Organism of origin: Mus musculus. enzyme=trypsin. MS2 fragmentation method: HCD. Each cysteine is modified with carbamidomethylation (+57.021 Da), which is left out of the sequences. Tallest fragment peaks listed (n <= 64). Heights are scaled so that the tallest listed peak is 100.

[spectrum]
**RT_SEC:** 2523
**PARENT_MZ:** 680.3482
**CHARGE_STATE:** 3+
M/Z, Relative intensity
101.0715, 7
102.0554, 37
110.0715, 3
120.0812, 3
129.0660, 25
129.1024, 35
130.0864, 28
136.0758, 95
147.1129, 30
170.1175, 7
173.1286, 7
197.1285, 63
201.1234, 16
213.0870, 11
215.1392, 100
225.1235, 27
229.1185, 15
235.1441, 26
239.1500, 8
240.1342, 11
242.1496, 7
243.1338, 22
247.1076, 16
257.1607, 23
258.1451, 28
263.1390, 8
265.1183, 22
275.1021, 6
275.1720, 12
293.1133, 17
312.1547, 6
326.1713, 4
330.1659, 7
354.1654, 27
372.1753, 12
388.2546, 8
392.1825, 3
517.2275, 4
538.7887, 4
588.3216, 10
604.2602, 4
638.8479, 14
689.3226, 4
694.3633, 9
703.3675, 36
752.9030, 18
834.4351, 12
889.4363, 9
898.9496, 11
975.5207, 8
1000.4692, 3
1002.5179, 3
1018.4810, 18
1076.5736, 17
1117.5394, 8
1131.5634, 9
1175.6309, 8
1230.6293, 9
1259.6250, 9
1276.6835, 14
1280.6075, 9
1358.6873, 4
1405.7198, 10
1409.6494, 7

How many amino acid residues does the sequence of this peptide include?
17 amino acid residues.

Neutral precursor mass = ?
Taking the proton mass 1.00728 off the m/z and then multiplying by 3 gives 2038.023 Da.

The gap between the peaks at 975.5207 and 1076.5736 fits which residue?
The peaks are 101.0529 apart, matching threonine (T) with residue mass 101.0477.

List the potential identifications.
EIEYVETVTSRQSEIQK, 0.99

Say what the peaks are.
147.1129 [y1 +K] | 275.1720 [y2 +Q] | 388.2546 [y3 +I] | 975.5207 [y8] | 1076.5736 [y9 +T] | 538.7887 [y9^2+] | 1175.6309 [y10 +V] | 588.3216 [y10^2+] | 1276.6835 [y11 +T] | 638.8479 [y11^2+] | 1405.7198 [y12 +E] | 703.3675 [y12^2+] | 752.9030 [y13^2+ +V] | 834.4351 [y14^2+ +Y] | 898.9496 [y15^2+ +E] | 243.1338 [b2 +EI] | 372.1753 [b3 +E] | 129.1024 [y1-H2O] | 130.0864 [y1-NH3] | 257.1607 [y2-H2O] | 258.1451 [y2-NH3] | 694.3633 [y12-H2O^2+] | 225.1235 [b2-H2O] | 354.1654 [b3-H2O] | 517.2275 [b4-H2O] | 102.0554 [a1] | 215.1392 [a2] | 173.1286 [int(TV-CO)] | 201.1234 [int(TV)] | 229.1185 [int(VE)] | 235.1441 [int(YV-CO)] | 242.1496 [int(IQ)] | 263.1390 [int(YV)] | 265.1183 [int(EY-CO)] | 275.1021 [int(EY-H2O)] | 293.1133 [int(EY)] | 312.1547 [int(VET-H2O)] | 330.1659 [int(VET)] | 392.1825 [int(EYV)] | 101.0715 [Imm-Q] | 136.0758 [Imm-Y]

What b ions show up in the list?
b2 and b3.

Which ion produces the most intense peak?
The annotation at m/z 215.1392 is a2, which stands for the first 2 residues (EI), charge 1+, minus CO.

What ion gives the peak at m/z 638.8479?
The m/z 638.8479 peak is y11^2+, meaning the last 11 residues (TVTSRQSEIQK), charge 2+.